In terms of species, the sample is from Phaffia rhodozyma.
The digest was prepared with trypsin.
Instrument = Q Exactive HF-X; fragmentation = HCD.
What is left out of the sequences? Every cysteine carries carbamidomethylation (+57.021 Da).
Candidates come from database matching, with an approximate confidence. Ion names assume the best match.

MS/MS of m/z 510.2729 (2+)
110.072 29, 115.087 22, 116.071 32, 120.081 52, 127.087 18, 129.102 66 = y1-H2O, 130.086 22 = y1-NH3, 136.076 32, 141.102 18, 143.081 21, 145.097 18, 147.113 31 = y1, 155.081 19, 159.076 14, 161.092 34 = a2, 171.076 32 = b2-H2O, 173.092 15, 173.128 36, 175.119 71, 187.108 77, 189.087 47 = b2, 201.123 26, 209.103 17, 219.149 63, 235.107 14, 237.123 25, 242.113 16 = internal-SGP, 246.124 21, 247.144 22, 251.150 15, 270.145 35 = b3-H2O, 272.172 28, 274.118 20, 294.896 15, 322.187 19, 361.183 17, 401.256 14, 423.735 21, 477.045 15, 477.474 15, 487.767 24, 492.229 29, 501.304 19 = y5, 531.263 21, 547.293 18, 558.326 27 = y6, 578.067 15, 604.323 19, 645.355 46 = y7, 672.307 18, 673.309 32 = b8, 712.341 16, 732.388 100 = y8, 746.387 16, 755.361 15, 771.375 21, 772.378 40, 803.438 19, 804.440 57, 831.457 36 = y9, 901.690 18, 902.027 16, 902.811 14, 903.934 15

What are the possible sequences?
STVSSGPGSIK [99%]

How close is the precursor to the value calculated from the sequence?
Theoretical m/z 510.2720; mass error +1.7 ppm.

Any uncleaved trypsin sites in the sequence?
No site was missed.

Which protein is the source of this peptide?
GATA-4/5/6 transcription factors (A0A0F7SGI8), residues 418 to 428.